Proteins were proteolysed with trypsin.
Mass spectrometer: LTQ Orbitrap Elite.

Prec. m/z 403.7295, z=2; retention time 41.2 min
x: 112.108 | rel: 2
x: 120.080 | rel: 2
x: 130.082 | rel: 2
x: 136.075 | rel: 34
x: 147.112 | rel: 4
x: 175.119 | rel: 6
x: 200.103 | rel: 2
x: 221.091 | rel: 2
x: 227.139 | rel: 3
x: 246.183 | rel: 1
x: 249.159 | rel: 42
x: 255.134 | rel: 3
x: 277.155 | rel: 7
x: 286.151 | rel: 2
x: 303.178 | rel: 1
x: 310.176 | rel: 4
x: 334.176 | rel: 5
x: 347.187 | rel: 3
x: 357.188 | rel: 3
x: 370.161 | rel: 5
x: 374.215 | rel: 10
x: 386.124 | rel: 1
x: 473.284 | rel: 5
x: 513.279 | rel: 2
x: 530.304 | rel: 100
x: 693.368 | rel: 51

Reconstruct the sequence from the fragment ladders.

Precursor record: m/z 403.7295 | charge 2+ | neutral mass 805.444 Da.

y series, read from the C-terminus, starting from water plus a proton (19.018):
y1 175.119: +156.101 = R
y2 303.178: +128.059 = Q
y3 374.215: +71.037 = A
y4 473.284: +99.069 = V
y5 530.304: +57.020 = G
y6 693.368: +163.064 = Y
MH+ minus the last y ion: 113.08 = L/I

Start at 1.007 (a proton) and follow the b series from the N-terminus:
b2 277.155: +276.148 = perhaps L/I + Y (order unknown)
b3 334.176: +57.021 = G

Peptide match IYGVAQR; calc. mass 805.445 Da. The ladders do not distinguish L from I.

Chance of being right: 0.99
Matched peaks:
ion	m/z
y1	175.12
y2	303.18
y3	374.22
y4	473.28
y5	530.30
y6	693.37
y6 2+	347.19
b2	277.16
b3	334.18
y2-NH3	286.15
y3-NH3	357.19
y5-NH3	513.28
a2	249.16
internal AQ	200.10
internal YG	221.09
immonium Y	136.08